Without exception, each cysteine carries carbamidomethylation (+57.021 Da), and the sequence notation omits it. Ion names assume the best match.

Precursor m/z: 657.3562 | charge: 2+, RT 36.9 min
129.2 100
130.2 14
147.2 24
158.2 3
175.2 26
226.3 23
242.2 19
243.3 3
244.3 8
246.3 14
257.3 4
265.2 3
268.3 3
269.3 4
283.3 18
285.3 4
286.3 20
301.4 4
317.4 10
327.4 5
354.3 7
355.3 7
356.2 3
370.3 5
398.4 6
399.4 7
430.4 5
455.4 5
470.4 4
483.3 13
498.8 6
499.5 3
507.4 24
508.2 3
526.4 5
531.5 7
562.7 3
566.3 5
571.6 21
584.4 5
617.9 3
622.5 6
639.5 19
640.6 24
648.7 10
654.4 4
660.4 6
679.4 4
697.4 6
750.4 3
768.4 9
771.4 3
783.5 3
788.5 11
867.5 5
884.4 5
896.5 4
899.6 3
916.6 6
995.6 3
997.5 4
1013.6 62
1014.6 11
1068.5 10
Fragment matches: 147.2 (y1), 246.3 (y2), 317.4 (y3), 430.4 (y4), 531.5 (y5), 660.4 (y6), 788.5 (y7), 916.6 (y8), 1013.6 (y9), 507.4 (y9 2+), 571.6 (y10 2+), 301.4 (b3), 398.4 (b4), 526.4 (b5), 654.4 (b6), 783.5 (b7), 884.4 (b8), 997.5 (b9), 1068.5 (b10), 129.2 (y1-H2O), 771.4 (y7-NH3), 899.6 (y8-NH3), 995.6 (y9-H2O), 283.3 (b3-H2O), 867.5 (b8-NH3), 370.3 (a4), 648.7 (parent-H2O 2+), 1014.6 (y9 13C)
Best match: GDKPQQETLAVK (prob. 99%)
Modifications: none | Chemical formula: C56H96N16O20 | Error: -0.6 ppm | Explained intensity: 57% | Cleavages seen: 10 of 11 | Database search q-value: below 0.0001 | Measured neutral mass: 1312.698 Da | Order not shown by the fragments: G1-D2

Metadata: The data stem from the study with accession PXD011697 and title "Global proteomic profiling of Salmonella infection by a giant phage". Peptides were generated by digestion with trypsin. Measured on Orbitrap Fusion Lumos. Fragment masses are of low resolution, good to about 0.5 m/z.